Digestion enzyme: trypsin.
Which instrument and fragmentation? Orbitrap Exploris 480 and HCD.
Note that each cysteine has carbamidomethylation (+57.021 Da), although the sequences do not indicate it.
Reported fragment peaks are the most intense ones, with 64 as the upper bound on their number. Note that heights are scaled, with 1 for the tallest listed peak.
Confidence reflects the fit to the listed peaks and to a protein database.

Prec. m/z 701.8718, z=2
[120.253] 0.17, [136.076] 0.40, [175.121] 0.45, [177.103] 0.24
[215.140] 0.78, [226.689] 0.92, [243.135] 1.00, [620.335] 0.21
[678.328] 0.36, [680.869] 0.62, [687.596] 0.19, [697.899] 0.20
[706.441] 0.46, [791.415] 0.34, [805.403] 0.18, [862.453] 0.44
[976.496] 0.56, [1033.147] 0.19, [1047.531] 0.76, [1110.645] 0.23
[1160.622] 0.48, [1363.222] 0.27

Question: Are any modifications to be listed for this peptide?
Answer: Negative.

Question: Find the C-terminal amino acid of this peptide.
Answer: That is arginine (R).

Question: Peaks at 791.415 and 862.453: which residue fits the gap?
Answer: Gap: 71.038 | Match: alanine (A) | Residue mass: 71.037

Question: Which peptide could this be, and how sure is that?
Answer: IEIANALCLTER
Confidence: almost certain, 99%

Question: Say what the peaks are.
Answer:
175.121 → y1
215.140 → a2
243.135 → b2
678.328 → y5
791.415 → y6
862.453 → y7
976.496 → y8
1047.531 → y9
1160.622 → y10

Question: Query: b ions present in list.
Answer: b2.

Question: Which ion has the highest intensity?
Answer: m/z 243.135: b2, the first 2 residues (IE), charge 1+.

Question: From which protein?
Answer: Homeobox protein Hox-C6 (HOXC6, P09630), residues 172 to 183 (other genes whose proteins hold it: 1).